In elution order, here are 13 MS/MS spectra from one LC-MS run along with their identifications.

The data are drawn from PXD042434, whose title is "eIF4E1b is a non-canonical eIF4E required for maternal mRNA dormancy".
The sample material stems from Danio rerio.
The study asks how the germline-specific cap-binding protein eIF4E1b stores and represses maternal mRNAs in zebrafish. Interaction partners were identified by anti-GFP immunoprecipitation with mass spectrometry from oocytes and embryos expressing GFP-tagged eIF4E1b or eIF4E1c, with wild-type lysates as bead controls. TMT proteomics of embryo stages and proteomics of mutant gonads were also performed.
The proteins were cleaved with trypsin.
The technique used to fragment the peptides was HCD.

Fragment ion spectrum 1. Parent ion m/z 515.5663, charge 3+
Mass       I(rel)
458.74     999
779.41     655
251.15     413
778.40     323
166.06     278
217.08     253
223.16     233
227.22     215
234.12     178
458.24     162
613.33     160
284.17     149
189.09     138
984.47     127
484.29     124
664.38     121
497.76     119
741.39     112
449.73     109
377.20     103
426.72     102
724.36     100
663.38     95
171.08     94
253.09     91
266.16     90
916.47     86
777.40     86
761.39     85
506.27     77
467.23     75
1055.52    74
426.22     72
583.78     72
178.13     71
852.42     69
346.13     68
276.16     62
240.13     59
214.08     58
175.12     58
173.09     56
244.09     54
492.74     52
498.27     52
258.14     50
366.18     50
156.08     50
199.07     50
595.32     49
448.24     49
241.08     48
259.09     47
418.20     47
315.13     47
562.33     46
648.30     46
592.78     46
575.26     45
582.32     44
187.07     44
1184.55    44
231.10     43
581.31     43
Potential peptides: {"GSSEEADQQESLHK": "very high, 99%"}
Bonds covered: 7 of 13
Order taken from the database: G1-E4, D7-Q8, S11-L12, H13-K14
Fragment matches: 214.08 -> b3-H2O, 266.16 -> y2-H2O, 284.17 -> y2, 426.22 -> y7-H2O^2+, 426.72 -> y7-NH3^2+, 484.29 -> y4, 492.74 -> y8^2+, 583.78 -> y10-H2O^2+, 592.78 -> y10^2+, 595.32 -> y5-H2O, 613.33 -> y5, 648.30 -> y11-H2O^2+, 724.36 -> y6-NH3, 741.39 -> y6, 852.42 -> y7-NH3, 984.47 -> y8, 1055.52 -> y9, 1184.55 -> y10
Looks chimeric with: LHDTLATEK, 2+, precursor 514.28. Ions: 251.15 -> b2, 276.16 -> y2, 366.18 -> b3, 377.20 -> y3, 448.24 -> y4, 467.23 -> b4, 777.40 -> y7

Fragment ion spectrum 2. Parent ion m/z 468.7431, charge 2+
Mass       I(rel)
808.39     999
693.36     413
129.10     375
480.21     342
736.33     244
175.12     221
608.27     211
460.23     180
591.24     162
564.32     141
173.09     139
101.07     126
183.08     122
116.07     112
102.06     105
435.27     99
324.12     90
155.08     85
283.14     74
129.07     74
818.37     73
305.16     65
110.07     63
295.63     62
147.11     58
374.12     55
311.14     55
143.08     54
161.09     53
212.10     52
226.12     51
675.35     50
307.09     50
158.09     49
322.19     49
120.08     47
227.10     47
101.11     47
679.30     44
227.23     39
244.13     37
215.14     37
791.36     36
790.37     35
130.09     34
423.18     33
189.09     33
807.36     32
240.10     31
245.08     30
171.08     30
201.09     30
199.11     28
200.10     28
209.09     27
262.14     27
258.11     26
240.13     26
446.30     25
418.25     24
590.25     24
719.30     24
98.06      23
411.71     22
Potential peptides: {"KDEELFR": "very high, 99%"}
Bonds covered: 6 of 6
Order taken from the database: none
Fragment matches: 101.11 -> a1, 102.06 -> imm. E, 120.08 -> imm. F, 158.09 -> y1-NH3, 175.12 -> y1, 226.12 -> b2-H2O, 227.10 -> b2-NH3, 244.13 -> b2, 245.08 -> int DE, 305.16 -> y2-NH3, 322.19 -> y2, 374.12 -> int DEE, 418.25 -> y3-NH3, 435.27 -> y3, 460.23 -> precursor-NH3^2+, 564.32 -> y4, 675.35 -> y5-H2O, 693.36 -> y5, 790.37 -> y6-H2O, 791.36 -> y6-NH3, 808.39 -> y6

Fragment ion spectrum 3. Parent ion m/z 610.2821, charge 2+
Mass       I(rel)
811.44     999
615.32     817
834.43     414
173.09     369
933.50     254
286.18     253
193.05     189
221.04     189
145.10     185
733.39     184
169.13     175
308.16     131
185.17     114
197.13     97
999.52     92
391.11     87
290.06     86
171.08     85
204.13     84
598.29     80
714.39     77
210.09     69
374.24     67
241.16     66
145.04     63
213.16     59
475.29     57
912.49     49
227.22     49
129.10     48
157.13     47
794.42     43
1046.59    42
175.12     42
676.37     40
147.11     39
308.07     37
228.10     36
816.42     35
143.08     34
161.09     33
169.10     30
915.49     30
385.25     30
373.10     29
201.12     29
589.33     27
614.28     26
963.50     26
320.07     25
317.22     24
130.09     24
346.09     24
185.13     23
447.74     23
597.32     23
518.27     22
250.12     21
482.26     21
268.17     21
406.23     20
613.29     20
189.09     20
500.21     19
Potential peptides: {"AC[+45.9877]STPVPTQNR": "high, 90%"}
Fragment matches: 161.09 -> int ST-CO, 169.13 -> int PV-CO, 171.08 -> int ST-H2O, 175.12 -> y1, 189.09 -> int ST, 193.05 -> a2, 197.13 -> int PV, 221.04 -> b2, 290.06 -> b3-H2O, 308.07 -> b3, 308.16 -> y5^2+, 391.11 -> b4-H2O, 406.23 -> y7^2+, 447.74 -> y8-H2O^2+, 518.27 -> y4, 597.32 -> y5-H2O, 598.29 -> y5-NH3, 615.32 -> y5, 714.39 -> y6, 794.42 -> y7-NH3, 811.44 -> y7, 912.49 -> y8, 999.52 -> y9
Looks chimeric with: TAIVTGSNTGIGK, 2+, precursor 609.84. Ions: 147.11 -> y1, 173.09 -> b2, 204.13 -> y2, 286.18 -> b3, 317.22 -> y3, 374.24 -> y4, 385.25 -> b4, 475.29 -> y5, 589.33 -> y6, 676.37 -> y7, 733.39 -> y8, 834.43 -> y9, 933.50 -> y10, 1046.59 -> y11

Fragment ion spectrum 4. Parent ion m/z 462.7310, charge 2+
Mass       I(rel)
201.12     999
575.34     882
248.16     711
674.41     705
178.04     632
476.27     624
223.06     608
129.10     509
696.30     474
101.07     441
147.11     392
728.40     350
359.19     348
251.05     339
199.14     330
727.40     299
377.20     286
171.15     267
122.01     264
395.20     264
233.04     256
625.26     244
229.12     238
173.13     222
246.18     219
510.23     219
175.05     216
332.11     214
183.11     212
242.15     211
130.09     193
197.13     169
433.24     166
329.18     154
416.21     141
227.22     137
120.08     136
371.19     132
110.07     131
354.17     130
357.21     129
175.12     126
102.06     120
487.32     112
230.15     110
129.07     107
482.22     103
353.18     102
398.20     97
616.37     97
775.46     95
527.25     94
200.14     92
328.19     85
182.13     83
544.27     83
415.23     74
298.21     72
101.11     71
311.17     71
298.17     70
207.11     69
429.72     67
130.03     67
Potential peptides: {"C[+45.9877]TVVVETK": "high, 90%"}
Fragment matches: 101.11 -> imm. K, 102.06 -> imm. E, 122.01 -> a1, 129.10 -> y1-H2O, 130.09 -> y1-NH3, 147.11 -> y1, 223.06 -> a2, 230.15 -> y2-H2O, 233.04 -> b2-H2O, 248.16 -> y2, 251.05 -> b2, 298.21 -> int VVV, 328.19 -> int VVE, 332.11 -> b3-H2O, 359.19 -> y3-H2O, 377.20 -> y3, 476.27 -> y4, 575.34 -> y5, 674.41 -> y6, 775.46 -> y7

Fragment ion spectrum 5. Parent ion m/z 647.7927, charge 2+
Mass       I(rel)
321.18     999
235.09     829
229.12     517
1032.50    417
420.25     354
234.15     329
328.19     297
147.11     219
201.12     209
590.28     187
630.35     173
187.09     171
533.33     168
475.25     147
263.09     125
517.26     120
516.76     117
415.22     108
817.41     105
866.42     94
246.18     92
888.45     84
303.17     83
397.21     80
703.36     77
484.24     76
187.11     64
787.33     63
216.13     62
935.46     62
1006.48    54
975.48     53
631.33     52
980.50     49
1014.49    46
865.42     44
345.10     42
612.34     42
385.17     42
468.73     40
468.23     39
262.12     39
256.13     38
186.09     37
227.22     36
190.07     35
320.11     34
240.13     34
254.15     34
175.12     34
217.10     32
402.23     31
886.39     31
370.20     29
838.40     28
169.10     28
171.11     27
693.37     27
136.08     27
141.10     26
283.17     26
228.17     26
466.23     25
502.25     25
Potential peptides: {"C[+45.9877]IGSANIDGGDVK": "high, 90%"}
Fragment matches: 147.11 -> y1, 228.17 -> y2-H2O, 235.09 -> a2, 246.18 -> y2, 263.09 -> b2, 320.11 -> b3, 345.10 -> int DGGD, 475.25 -> y5, 516.76 -> y11^2+, 517.26 -> y11^2+ isotope, 590.28 -> y6, 703.36 -> y7, 817.41 -> y8, 888.45 -> y9, 975.48 -> y10, 1014.49 -> y11-H2O, 1032.50 -> y11

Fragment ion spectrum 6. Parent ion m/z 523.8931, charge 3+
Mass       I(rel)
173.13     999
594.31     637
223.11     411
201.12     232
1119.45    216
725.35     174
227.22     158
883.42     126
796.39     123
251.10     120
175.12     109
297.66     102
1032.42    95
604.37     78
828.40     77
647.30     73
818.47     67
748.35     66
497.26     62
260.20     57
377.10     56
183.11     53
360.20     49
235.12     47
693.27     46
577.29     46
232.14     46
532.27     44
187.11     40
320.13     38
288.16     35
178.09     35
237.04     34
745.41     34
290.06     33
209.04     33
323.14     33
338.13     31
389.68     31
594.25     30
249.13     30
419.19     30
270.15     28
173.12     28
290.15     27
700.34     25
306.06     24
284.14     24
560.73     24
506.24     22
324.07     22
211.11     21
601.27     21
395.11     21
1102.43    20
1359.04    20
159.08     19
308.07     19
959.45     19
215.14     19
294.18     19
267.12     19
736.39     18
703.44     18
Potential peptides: {"SISYSC[+45.9877]SAMPHQGR": "high, 90%"}
Fragment matches: 159.08 -> int SA, 173.13 -> a2, 175.12 -> y1, 183.11 -> b2-H2O, 201.12 -> b2, 209.04 -> int SC[+45.9877]-CO, 223.11 -> int SY-CO, 232.14 -> y2, 235.12 -> int PH, 237.04 -> int SC[+45.9877], 249.13 -> y4^2+, 251.10 -> int SY, 270.15 -> b3-H2O, 288.16 -> b3, 290.06 -> int C[+45.9877]SA-H2O, 297.66 -> y5^2+, 306.06 -> int SC[+45.9877]S-H2O, 308.07 -> int C[+45.9877]SA, 320.13 -> int SYS-H2O, 324.07 -> int SC[+45.9877]S, 338.13 -> int SYS, 360.20 -> y3, 395.11 -> int SC[+45.9877]SA, 497.26 -> y4, 577.29 -> y5-NH3, 594.31 -> y5, 725.35 -> y6, 796.39 -> y7, 883.42 -> y8, 1032.42 -> y9, 1102.43 -> y10-NH3, 1119.45 -> y10

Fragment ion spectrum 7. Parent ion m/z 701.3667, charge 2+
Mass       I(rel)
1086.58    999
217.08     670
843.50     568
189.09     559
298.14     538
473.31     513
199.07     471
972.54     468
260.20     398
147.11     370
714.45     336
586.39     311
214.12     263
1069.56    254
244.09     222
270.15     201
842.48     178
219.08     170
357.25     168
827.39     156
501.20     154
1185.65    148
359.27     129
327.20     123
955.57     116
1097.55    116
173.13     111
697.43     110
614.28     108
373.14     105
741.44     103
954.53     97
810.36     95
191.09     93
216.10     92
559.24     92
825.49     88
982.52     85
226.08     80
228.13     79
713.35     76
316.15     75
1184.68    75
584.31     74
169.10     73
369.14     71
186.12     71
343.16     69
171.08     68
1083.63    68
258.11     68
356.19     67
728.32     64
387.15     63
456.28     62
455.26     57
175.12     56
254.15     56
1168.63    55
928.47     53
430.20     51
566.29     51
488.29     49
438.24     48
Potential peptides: {"DTVNEEQINVLK": "very high, 99%"}
Bonds covered: 10 of 11
Order taken from the database: D1-T2
Fragment matches: 147.11 -> y1, 186.12 -> int VN-CO, 189.09 -> a2, 199.07 -> b2-H2O, 214.12 -> int VN, 216.10 -> int NE-CO, 217.08 -> b2, 226.08 -> int NE-H2O, 228.13 -> int IN, 244.09 -> int NE, 258.11 -> int EQ, 260.20 -> y2, 298.14 -> b3-H2O, 316.15 -> b3, 327.20 -> int INV, 343.16 -> int VNE, 356.19 -> int QIN, 359.27 -> y3, 369.14 -> int EEQ-H2O, 373.14 -> int NEE, 387.15 -> int EEQ, 430.20 -> b4, 455.26 -> int QINV, 456.28 -> y4-NH3, 473.31 -> y4, 501.20 -> int NEEQ, 559.24 -> b5, 586.39 -> y5, 697.43 -> y6-NH3, 714.45 -> y6, 825.49 -> y7-H2O, 843.50 -> y7, 954.53 -> y8-H2O, 972.54 -> y8, 1069.56 -> y9-NH3, 1086.58 -> y9, 1168.63 -> y10-NH3, 1185.65 -> y10

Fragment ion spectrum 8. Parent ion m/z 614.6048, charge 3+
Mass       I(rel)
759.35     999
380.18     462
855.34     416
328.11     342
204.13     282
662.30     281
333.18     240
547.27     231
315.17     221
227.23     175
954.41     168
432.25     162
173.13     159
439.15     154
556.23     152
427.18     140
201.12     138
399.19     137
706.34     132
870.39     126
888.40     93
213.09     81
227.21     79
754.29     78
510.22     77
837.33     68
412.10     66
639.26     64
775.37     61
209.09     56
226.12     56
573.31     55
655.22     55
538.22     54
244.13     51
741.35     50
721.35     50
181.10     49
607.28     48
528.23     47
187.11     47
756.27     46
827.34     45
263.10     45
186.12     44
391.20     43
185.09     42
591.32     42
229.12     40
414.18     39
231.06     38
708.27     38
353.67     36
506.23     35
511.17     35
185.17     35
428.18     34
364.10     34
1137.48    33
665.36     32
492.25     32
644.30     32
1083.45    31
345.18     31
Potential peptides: {"VTDKFDC[+45.9877]VEPDDVEGK": "high, 90%"}
Fragment matches: 173.13 -> a2, 185.09 -> int PD-CO, 186.12 -> y2-H2O, 187.11 -> y2-NH3, 201.12 -> b2, 204.13 -> y2, 213.09 -> int PD, 229.12 -> int VE, 231.06 -> int DD, 244.13 -> int DK, 263.10 -> int FD, 315.17 -> y3-H2O, 328.11 -> int PDD, 333.18 -> y3, 345.18 -> int TDK, 353.67 -> b6^2+, 364.10 -> int DC[+45.9877]V, 380.18 -> y7^2+, 391.20 -> int DKF, 412.10 -> int FDC[+45.9877], 427.18 -> int PDDV, 428.18 -> b7^2+, 432.25 -> y4, 506.23 -> int DKFD, 511.17 -> int FDC[+45.9877]V, 547.27 -> y5, 556.23 -> int PDDVE, 573.31 -> b5-H2O, 591.32 -> b5, 639.26 -> b11-H2O^2+, 644.30 -> y6-H2O, 662.30 -> y6, 706.34 -> b6, 741.35 -> y7-H2O, 759.35 -> y7, 827.34 -> a7, 837.33 -> b7-H2O, 855.34 -> b7, 870.39 -> y8-H2O, 888.40 -> y8, 954.41 -> b8, 1083.45 -> b9

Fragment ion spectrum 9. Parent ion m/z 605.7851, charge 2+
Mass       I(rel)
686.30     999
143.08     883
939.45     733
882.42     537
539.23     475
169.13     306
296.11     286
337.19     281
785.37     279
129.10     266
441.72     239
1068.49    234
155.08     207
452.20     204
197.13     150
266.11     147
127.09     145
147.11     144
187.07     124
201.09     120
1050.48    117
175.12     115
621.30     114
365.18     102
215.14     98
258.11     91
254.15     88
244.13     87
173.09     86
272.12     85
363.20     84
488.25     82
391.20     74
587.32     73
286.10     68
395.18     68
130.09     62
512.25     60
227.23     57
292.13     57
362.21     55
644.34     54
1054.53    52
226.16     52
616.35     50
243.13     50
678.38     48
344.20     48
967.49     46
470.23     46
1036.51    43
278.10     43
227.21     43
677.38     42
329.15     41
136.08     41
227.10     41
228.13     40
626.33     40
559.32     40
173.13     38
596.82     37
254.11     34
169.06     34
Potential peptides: {"AAEGPVFSGVC[+45.9877]K": "high, 90%"}
Fragment matches: 127.09 -> int GP-CO, 129.10 -> y1-H2O, 130.09 -> y1-NH3, 143.08 -> b2, 147.11 -> y1, 155.08 -> int GP, 169.06 -> int EG-H2O, 169.13 -> int PV-CO, 173.09 -> int AE-CO, 187.07 -> int EG, 197.13 -> int PV, 201.09 -> int AE, 244.13 -> a3, 254.11 -> b3-H2O, 254.15 -> int GPV, 258.11 -> int AEG, 272.12 -> b3, 278.10 -> y2-H2O, 292.13 -> int FSG, 296.11 -> y2, 329.15 -> b4, 344.20 -> int PVF, 391.20 -> int VFSG, 395.18 -> y3, 441.72 -> y8^2+, 452.20 -> y4, 470.23 -> y9^2+, 488.25 -> int PVFSG, 539.23 -> y5, 587.32 -> int PVFSGV, 686.30 -> y6, 785.37 -> y7, 882.42 -> y8, 939.45 -> y9, 1050.48 -> y10-H2O, 1068.49 -> y10

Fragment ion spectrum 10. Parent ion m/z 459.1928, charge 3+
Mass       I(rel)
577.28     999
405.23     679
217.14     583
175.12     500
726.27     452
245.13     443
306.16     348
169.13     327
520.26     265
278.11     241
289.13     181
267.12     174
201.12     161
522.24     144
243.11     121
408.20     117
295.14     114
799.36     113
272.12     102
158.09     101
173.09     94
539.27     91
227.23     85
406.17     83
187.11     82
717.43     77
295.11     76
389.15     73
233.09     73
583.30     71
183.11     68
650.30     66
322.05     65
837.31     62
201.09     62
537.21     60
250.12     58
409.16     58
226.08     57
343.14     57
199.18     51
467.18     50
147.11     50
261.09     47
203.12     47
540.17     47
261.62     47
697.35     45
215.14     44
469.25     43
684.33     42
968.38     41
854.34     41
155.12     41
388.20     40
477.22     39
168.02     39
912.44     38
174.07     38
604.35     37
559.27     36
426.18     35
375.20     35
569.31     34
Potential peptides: {"IMYNQC[+45.9877]GDVMR": "high, 90%"}
Fragment matches: 158.09 -> y1-NH3, 175.12 -> y1, 203.12 -> y3^2+, 217.14 -> a2, 243.11 -> int NQ, 245.13 -> b2, 250.12 -> int YN-CO, 267.12 -> int MY-CO, 272.12 -> int GDV, 278.11 -> int YN, 289.13 -> y2-NH3, 295.11 -> int MY, 306.16 -> y2, 322.05 -> int C[+45.9877]GD, 388.20 -> y3-NH3, 405.23 -> y3, 406.17 -> int YNQ, 408.20 -> b3, 409.16 -> int MYN, 520.26 -> y4, 522.24 -> b4, 537.21 -> int MYNQ, 559.27 -> y5-H2O, 577.28 -> y5, 650.30 -> b5, 726.27 -> y6, 837.31 -> y7-NH3, 854.34 -> y7, 968.38 -> y8

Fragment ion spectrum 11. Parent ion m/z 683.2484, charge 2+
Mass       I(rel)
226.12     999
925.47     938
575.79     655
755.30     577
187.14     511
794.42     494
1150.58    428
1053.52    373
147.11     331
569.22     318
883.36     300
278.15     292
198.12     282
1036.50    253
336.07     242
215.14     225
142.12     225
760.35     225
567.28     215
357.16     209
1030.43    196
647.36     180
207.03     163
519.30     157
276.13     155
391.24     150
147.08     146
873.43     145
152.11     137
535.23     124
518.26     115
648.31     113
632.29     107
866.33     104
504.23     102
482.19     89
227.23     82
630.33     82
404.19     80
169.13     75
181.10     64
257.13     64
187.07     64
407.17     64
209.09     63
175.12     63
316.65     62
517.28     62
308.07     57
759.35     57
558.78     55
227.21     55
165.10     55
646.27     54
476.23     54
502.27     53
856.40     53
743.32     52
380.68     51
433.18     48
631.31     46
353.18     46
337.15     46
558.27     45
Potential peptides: {"C[+45.9877]GEFQWSC[+45.9877]ASR": "high, 90%"}
Fragment matches: 175.12 -> y1, 207.03 -> b2, 308.07 -> a3, 336.07 -> b3, 433.18 -> y7-H2O^2+, 482.19 -> y4, 569.22 -> y5, 755.30 -> y6, 866.33 -> y7-NH3, 883.36 -> y7, 1030.43 -> y8
Looks chimeric with: LTPQMFQQLMK, 2+, precursor 682.86. Ions: 147.11 -> y1, 215.14 -> b2, 278.15 -> y2, 391.24 -> y3, 519.30 -> y4, 647.36 -> y5, 794.42 -> y6, 925.47 -> y7, 1053.52 -> y8, 1150.58 -> y9

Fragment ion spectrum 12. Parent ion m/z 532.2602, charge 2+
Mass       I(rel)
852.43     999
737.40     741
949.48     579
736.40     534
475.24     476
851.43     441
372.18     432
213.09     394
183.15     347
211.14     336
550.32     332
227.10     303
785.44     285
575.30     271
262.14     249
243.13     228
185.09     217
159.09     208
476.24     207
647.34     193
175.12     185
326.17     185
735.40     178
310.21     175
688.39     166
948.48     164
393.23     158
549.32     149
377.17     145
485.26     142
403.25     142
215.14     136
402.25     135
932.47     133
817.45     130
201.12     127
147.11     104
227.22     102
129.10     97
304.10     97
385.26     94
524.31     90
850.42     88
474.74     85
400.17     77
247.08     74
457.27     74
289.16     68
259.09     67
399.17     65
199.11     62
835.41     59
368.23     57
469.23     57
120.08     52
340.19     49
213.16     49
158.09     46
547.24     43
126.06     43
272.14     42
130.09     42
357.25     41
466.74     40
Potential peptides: {"MDGLC[+45.9877]IPLR": "high, 90%"}
Fragment matches: 158.09 -> y1-NH3, 175.12 -> y1, 247.08 -> b2, 304.10 -> b3, 368.23 -> y3-NH3, 385.26 -> y3, 399.17 -> b4-H2O, 466.74 -> y8^2+, 647.34 -> y5, 817.45 -> y7, 932.47 -> y8
Looks chimeric with: IPDWFLNR, 2+, precursor 530.78. Ions: 211.14 -> b2, 289.16 -> y2, 326.17 -> b3, 402.25 -> y3, 549.32 -> y4, 735.40 -> y5, 850.42 -> y6

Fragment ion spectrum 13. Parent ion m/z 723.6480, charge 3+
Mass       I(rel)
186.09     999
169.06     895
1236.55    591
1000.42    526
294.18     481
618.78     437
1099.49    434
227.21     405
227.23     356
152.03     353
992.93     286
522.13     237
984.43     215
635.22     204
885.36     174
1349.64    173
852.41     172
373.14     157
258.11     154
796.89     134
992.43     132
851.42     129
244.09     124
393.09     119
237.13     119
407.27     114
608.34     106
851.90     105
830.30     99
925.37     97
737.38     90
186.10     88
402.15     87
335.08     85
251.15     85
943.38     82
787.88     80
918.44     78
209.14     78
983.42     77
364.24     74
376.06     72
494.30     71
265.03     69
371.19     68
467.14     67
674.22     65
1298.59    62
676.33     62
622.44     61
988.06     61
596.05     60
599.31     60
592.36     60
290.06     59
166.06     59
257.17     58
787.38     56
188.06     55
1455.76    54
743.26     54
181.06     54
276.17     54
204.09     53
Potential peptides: {"GQC[+45.9877]DQELIHVC[+45.9877]NENSLFK": "high, 90%"}
Fragment matches: 169.06 -> b2-NH3, 186.09 -> b2, 209.14 -> int HV-CO, 237.13 -> int HV, 244.09 -> int DQ, 251.15 -> int IH, 258.11 -> int QE, 265.03 -> int C[+45.9877]D, 276.17 -> y2-H2O, 294.18 -> y2, 335.08 -> b3, 364.24 -> int LIH, 371.19 -> int QEL, 373.14 -> int DQE, 393.09 -> int QC[+45.9877]D, 407.27 -> y3, 494.30 -> y4, 522.13 -> int C[+45.9877]DQE, 608.34 -> y5, 618.78 -> y10^2+, 737.38 -> y6, 787.38 -> y13-H2O^2+, 787.88 -> y13-NH3^2+, 851.42 -> y7, 851.90 -> y14-NH3^2+, 983.42 -> y16-H2O^2+, 992.43 -> y16^2+, 992.93 -> y16^2+ isotope, 1000.42 -> y8, 1099.49 -> y9, 1236.55 -> y10, 1349.64 -> y11